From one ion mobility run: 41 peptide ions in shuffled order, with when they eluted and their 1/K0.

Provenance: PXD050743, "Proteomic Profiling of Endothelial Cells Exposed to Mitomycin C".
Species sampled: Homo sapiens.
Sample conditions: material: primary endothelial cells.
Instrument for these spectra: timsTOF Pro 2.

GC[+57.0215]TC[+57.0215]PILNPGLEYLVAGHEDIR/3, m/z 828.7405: 52.9 min, 1/K0 1.046
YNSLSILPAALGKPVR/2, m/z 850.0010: 45.3 min, 1/K0 1.162
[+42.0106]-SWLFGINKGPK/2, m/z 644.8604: 52.6 min, 1/K0 0.987
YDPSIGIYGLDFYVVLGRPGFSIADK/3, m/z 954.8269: 62.0 min, 1/K0 1.060
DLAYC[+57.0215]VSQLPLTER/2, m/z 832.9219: 44.6 min, 1/K0 1.067
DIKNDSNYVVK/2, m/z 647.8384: 12.6 min, 1/K0 0.951
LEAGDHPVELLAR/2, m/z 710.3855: 25.9 min, 1/K0 0.999
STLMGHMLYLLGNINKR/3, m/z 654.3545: 54.8 min, 1/K0 0.920
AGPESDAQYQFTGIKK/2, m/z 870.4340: 19.6 min, 1/K0 1.092
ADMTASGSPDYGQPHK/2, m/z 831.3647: 9.7 min, 1/K0 1.026
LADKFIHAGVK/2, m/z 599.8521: 15.4 min, 1/K0 0.931
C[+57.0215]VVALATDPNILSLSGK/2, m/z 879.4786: 51.6 min, 1/K0 1.093
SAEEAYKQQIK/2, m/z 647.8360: 8.5 min, 1/K0 0.968
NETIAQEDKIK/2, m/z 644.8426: 10.0 min, 1/K0 0.976
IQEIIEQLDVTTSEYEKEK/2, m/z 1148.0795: 43.1 min, 1/K0 1.283
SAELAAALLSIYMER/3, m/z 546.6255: 61.1 min, 1/K0 0.881
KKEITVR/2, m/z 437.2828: 5.5 min, 1/K0 0.790
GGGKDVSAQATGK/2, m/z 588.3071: 5.6 min, 1/K0 0.903
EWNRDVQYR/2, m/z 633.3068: 11.5 min, 1/K0 0.941
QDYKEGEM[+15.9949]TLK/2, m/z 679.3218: 8.3 min, 1/K0 0.991
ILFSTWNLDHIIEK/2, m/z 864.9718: 54.8 min, 1/K0 1.139
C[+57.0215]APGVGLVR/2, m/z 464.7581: 18.2 min, 1/K0 0.820
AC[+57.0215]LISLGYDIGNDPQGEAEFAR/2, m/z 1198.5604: 50.5 min, 1/K0 1.258
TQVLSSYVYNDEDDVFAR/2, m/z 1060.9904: 42.9 min, 1/K0 1.194
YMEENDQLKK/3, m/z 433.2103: 8.5 min, 1/K0 0.734
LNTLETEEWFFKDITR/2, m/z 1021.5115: 56.3 min, 1/K0 1.210
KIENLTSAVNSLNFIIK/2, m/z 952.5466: 54.5 min, 1/K0 1.140
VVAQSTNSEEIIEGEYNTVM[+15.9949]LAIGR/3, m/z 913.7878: 53.2 min, 1/K0 1.120
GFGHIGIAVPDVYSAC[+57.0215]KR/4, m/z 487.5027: 37.4 min, 1/K0 0.806
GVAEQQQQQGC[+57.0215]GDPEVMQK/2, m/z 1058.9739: 11.9 min, 1/K0 1.142
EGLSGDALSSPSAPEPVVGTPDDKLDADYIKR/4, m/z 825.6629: 38.0 min, 1/K0 1.047
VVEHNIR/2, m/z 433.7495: 6.2 min, 1/K0 0.809
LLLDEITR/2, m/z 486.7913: 37.1 min, 1/K0 0.835
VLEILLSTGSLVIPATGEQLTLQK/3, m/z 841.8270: 61.6 min, 1/K0 1.084
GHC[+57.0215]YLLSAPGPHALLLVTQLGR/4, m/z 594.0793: 53.6 min, 1/K0 0.868
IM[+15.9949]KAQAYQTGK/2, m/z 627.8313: 7.8 min, 1/K0 0.928
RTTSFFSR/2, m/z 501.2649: 14.1 min, 1/K0 0.849
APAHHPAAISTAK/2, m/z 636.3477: 6.2 min, 1/K0 0.920
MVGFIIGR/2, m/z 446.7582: 37.9 min, 1/K0 0.792
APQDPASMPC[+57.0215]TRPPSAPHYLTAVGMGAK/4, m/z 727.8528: 32.5 min, 1/K0 0.987
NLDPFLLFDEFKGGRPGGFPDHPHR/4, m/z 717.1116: 55.4 min, 1/K0 0.942